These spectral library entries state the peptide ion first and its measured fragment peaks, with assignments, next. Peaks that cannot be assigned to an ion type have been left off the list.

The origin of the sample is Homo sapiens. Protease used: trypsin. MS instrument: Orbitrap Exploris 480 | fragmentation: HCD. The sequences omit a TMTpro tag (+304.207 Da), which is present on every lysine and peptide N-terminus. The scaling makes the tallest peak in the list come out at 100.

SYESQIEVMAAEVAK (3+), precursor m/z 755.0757
899.44 100 b5
522.36 64 y2
451.32 47 y1
684.35 43 b3
1141.57 31 b7
621.43 24 y3
555.31 19 b2
771.38 18 b4
243.13 17 internal IE
750.47 15 y4
1012.53 14 b6
216.10 13 internal SQ
881.43 13 b5-18
821.51 12 y5
305.21 11 cleaved tag
136.08 11 Y immonium
753.37 9 b4-18
1240.64 8 b8
892.54 7 y6
392.25 7 b1
201.09 7 internal AE
871.45 7 a5
201.12 6 internal EV-28
231.12 6 internal VM
229.12 5 internal EV
274.12 4 internal MAA
143.08 4 internal AA
203.08 4 internal MA
198.09 4 internal SQ-18
272.12 4 internal AAE
203.12 4 internal VM-28
1023.58 4 y7
371.19 4 internal QIE
215.14 3 internal IE-28
115.09 3 internal AA-28
732.46 3 y4-18
Match probability: 99%

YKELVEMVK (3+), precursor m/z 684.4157
451.32 100 y1
305.21 65 cleaved tag
468.28 28 b1
136.08 27 Y immonium
550.39 24 y2
810.47 19 y4
515.31 18 b3^2+
681.43 17 y3
571.86 14 b4^2+
909.54 11 y5
440.28 10 a1
751.43 9 b7^2+
1370.81 9 b6
621.39 8 b5^2+
1029.62 8 b3
450.79 7 b2^2+
Match probability: 99%

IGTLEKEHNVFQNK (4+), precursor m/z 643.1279
110.07 100 H immonium
690.42 71 b7^2+
305.21 35 cleaved tag
565.36 32 y2
625.90 27 b6^2+
544.32 26 b9^3+
451.32 25 y1
840.49 23 y4
120.08 22 F immonium
576.37 20 b3
506.30 18 b8^3+
693.42 17 y3
689.45 13 b4
418.30 12 b1
676.39 11 y3-17
818.49 10 b5
252.11 10 internal HN
562.35 8 internal EK
186.12 8 internal NV-28
475.32 8 b2
558.36 6 b3-18
390.30 5 a1
939.56 4 y5
548.37 4 a3
548.34 4 y2-17
758.95 4 b8^2+
815.97 4 b9^2+
214.12 3 internal NV
675.41 3 y3-18
1053.60 3 y6
Match probability: 99%